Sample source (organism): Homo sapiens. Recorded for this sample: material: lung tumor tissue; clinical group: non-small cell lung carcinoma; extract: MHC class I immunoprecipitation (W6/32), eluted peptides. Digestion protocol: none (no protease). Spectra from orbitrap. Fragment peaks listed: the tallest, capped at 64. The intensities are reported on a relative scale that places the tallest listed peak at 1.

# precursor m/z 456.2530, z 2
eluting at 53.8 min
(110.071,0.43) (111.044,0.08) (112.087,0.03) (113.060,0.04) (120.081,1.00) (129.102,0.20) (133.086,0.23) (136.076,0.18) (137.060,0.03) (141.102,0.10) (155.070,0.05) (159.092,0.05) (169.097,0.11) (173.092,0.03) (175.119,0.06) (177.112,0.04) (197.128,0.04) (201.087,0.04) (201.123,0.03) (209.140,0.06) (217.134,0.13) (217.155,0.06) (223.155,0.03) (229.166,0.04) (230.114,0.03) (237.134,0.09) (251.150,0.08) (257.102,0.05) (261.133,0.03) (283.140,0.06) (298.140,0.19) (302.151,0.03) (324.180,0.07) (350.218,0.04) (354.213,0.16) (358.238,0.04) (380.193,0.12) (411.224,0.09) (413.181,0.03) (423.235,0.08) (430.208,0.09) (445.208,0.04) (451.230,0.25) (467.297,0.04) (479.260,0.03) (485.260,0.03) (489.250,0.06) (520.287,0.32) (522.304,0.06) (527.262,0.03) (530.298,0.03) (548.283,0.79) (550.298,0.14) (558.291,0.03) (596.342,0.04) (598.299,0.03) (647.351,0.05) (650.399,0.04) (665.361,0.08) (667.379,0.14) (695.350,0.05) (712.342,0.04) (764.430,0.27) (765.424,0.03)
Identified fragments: 110.071: immonium H; 120.081: immonium F; 217.134: a2; 217.155: y2; 298.140: int. PAE; 350.218: int. IHV; 354.213: y3; 380.193: int. EIH; 411.224: int. PAEI; 445.208: b4; 451.230: int. AEIH; 467.297: y4; 479.260: int. EIHV; 530.298: a5; 548.283: int. PAEIH; 558.291: b5; 596.342: y5; 647.351: int. PAEIHV; 667.379: y6; 695.350: b6; 764.430: y7
Potential peptides:
1. FPAEIHVV 99%
Theoretical neutral mass: 910.4913 Da
Precursor error: +0.2 ppm
Matched intensity: 57%
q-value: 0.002
Precursor neutral mass: 910.491 Da
Residues the ladder does not order: none